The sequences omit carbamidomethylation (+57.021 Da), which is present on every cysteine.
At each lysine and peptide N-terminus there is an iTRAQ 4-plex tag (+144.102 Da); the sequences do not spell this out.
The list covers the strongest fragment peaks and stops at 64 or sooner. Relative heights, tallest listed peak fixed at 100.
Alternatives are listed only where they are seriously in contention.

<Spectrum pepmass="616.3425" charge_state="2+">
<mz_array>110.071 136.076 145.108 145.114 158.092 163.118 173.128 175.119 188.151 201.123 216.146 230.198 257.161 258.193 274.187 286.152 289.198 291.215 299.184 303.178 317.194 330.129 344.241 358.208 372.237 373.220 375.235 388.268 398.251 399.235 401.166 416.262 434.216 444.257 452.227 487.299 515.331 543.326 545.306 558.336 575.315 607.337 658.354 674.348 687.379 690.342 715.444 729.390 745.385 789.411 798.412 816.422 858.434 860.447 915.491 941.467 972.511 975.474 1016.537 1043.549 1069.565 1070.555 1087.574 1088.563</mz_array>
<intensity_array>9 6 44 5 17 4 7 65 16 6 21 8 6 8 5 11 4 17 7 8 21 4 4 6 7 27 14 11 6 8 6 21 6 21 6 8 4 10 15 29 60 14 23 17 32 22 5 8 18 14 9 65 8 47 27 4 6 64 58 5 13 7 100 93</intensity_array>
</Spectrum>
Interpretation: ATVEEAALGAR
Probability: 99%
Next best: n/a
Mods: only the fixed ones; Monoisotopic mass: 1230.6690 Da; Mass error: +1.2 ppm; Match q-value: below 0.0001; Protein: Golgi associated RAB2 interactor family member 4 (Garin4, B7XG49); Position in protein: 312-322; Residues the ladder does not order: G9-A10
Peak assignments: 145.108: cleaved tag, 158.092: y1-NH3, 173.128: TV-CO internal, 175.119: y1, 188.151: a1, 201.123: TV internal, 216.146: b1, 286.152: y3-NH3, 289.198: a2, 299.184: b2-H2O, 303.178: y3, 317.194: b2, 330.129: EEA internal, 388.268: a3, 398.251: b3-H2O, 399.235: y4-NH3, 401.166: EEAA internal, 416.262: b3, 487.299: y5, 545.306: b4, 558.336: y6, 607.337: precursor-H2O++, 674.348: b5, 687.379: y7, 745.385: b6, 798.412: b7-H2O, 816.422: b7, 915.491: y9, 1016.537: y10

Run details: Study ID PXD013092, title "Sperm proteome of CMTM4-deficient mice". The sample derives from Mus musculus. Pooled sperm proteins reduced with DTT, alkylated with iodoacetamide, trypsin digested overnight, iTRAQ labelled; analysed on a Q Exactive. Experimental condition: material: sperm; itraq mix: Cmtm4 knockout and wild type. Peptides were generated by digestion with trypsin. Spectrometer: Q Exactive.